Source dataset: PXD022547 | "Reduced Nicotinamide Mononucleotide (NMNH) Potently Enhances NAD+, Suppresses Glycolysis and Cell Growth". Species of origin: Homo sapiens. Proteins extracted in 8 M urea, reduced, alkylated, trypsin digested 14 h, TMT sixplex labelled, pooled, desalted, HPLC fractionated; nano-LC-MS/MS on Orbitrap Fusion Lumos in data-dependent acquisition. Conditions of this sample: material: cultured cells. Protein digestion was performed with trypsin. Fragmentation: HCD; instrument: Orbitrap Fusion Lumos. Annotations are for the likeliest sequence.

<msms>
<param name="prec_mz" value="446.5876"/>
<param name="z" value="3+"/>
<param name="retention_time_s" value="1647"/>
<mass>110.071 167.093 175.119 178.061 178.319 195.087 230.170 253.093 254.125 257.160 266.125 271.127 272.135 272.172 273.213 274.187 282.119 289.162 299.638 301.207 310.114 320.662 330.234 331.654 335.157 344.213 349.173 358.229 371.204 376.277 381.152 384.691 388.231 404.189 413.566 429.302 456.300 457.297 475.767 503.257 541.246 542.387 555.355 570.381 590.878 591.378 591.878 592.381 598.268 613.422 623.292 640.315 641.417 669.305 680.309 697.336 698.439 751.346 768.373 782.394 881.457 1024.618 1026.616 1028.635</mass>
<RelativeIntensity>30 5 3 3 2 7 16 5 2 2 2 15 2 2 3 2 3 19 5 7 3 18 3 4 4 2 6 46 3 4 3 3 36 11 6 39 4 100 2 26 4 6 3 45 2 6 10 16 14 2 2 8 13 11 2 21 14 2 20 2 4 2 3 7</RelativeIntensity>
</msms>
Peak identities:
ion	m/z
imm. H	110.071
internal GH-CO	167.093
internal GH	195.087
intact tag	230.170
internal HD	253.093
y_2-NH3	257.160
internal AGH	266.125
a_1	273.213
y_2	274.187
b_1	301.207
internal GHD	310.114
y_5^2+	320.662
a_2	330.234
y_6^2+	349.173
b_2	358.229
y_3-NH3	371.204
internal AGHD	381.152
y_7^2+	384.691
y_3	388.231
a_3	429.302
b_3	457.297
b_8^2+	475.767
y_4	503.257
a_4	542.387
b_4	570.381
a_5	613.422
y_5-NH3	623.292
y_5	640.315
b_5	641.417
y_6-NH3	680.309
y_6	697.336
b_6	698.439
y_7-NH3	751.346
y_7	768.373
y_8	881.457
Leading candidate: (+229.16)-AGVLAGHDNRV
ID confidence: 0.99
Molecular formula: C54[13C]4H97N18[15N]O17
Intensity explained: 75%
Backbone bonds with an ion: 9 of 10
Stretches of unproven order: R10-V11